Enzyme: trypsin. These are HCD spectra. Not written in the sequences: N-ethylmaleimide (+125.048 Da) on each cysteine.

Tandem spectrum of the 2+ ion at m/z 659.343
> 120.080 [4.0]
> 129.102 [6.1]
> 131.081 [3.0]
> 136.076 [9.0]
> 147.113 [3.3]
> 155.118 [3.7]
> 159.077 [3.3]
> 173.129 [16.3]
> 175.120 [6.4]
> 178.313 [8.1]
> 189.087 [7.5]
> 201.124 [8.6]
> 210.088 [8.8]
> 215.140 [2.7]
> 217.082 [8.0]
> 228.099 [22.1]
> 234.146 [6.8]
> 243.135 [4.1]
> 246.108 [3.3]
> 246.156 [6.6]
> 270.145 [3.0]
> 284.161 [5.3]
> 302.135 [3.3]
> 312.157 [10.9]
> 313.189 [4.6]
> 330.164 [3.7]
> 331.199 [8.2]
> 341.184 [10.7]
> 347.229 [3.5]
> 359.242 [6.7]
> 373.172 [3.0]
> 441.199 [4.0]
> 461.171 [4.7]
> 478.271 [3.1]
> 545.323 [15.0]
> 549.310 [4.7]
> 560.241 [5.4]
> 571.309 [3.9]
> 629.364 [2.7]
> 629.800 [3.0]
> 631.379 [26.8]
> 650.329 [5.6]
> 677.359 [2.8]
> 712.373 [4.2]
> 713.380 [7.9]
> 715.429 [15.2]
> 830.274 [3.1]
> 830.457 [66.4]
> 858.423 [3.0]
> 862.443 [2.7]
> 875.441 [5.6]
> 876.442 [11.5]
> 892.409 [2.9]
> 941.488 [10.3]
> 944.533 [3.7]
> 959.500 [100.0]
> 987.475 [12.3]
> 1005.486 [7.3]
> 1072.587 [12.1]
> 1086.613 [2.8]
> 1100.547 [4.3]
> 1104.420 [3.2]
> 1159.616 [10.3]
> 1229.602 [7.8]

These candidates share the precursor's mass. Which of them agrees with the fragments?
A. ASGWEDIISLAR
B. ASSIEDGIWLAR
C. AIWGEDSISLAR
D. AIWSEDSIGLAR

The answer is B. Compare the matched b and y ions: 5 for A, 11 for B, 3 for C and 3 for D.

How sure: 99%
Ion assignments:
131.081: a2
159.077: b2
173.129: SI-28 internal
175.120: y1
201.124: SI internal
215.140: IE-28 internal
228.099: b3-18
243.135: IE internal
246.108: b3
246.156: y2
341.184: b4-18
359.242: y3
545.323: y4
571.309: y10-18(2+)
715.429: y6
830.457: y7
941.488: y8-18
959.500: y8
1072.587: y9
1159.616: y10